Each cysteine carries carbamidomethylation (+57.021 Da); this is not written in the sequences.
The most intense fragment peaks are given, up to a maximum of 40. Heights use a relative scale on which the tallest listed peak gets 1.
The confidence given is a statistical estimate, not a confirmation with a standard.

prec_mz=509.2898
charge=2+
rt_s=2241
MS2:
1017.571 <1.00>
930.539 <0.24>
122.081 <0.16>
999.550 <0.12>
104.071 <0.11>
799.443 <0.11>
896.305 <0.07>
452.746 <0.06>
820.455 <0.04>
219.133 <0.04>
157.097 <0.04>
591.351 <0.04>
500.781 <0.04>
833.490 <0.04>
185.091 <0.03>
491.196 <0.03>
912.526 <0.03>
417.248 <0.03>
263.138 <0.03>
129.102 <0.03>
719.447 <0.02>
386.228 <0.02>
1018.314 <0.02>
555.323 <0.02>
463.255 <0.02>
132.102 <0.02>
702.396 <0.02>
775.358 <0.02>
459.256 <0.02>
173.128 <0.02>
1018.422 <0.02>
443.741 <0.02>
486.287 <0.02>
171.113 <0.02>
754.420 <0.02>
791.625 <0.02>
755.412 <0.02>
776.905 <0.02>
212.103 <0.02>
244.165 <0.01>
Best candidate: SPNKKPFSL, 0.99
Precursor error: -0.4 ppm; Cleavages seen: 7 of 8; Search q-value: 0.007; Observed mass: 1016.565 Da; Order not fixed by the main ion series: P6-F7
Peak labels:
mz,ion
132.102,y1
157.097,a2
185.091,b2
219.133,y2
417.248,y7++
443.741,b8++
463.255,y4
500.781,p-NH3++
555.323,b5
591.351,y5
719.447,y6
799.443,b7
833.490,y7
912.526,y8-H2O
930.539,y8
1017.571,p

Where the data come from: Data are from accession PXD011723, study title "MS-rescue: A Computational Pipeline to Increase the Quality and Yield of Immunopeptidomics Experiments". The sample was prepared from Homo sapiens. The sample: strain: Jurkat; material: cells; health: T-cell acute lymphoblastic leukemia; treatment: lysis with sodium deoxycholate; dose: 0.25% (w/v); extract: HLA class I immunoprecipitation (W6/32); fraction: pooled odd fractions. Note that the peptides were measured with no protease digestion. The spectra were recorded on Orbitrap Fusion Lumos.